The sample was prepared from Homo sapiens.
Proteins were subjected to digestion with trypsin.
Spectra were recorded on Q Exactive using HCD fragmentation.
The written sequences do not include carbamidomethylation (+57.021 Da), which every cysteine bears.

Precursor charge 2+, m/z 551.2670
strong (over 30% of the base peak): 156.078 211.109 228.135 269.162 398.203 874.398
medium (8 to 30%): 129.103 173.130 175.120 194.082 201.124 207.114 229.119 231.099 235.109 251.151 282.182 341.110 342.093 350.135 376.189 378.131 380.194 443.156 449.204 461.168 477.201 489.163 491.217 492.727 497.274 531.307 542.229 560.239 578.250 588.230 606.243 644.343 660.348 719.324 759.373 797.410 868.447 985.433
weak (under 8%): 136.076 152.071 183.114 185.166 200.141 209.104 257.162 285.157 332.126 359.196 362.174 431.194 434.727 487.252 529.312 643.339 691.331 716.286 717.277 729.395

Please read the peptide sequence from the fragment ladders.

Since the precursor at m/z 551.2670 has charge 2+, its neutral mass is 1100.519 Da.

y ions in order from the C-terminus, measured from water plus a proton (19.018):
y1 156.078: +137.060 = H
y2 269.162: +113.084 = L/I
y3 398.203: +129.041 = E
y4 497.274: +99.071 = V
y5 644.343: +147.069 = F
y6 759.373: +115.030 = D
y7 874.398: +115.025 = D
What is left from the last y ion to MH+: 227.13 = a gap, perhaps A + R, or L/I + N, or Q + V

Partial sequence: <227.13>DDFVELH. L is written for L/I.

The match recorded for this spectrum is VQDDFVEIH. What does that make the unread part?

- VQ: calculated 227.127, observed 227.13
The peptide's calculated mass is 1100.514 Da.

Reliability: secure
Ion assignments:
y1: 156.078
y2: 269.162
y7: 874.398
y3: 398.203
b2: 228.135
b2-NH3: 211.109
y4: 497.274
y5: 644.343
y3-H2O: 380.194
y8-H2O++: 492.727
y6: 759.373
internal-DDF: 378.131
b5-NH3: 588.230
internal-VE-CO: 201.124
y8-NH3: 985.433
internal-DDFV: 477.201
internal-VE: 229.119
internal-DFVE: 491.217
internal-FVE: 376.189
y2-H2O: 251.151
a2: 200.141
internal-DFV: 362.174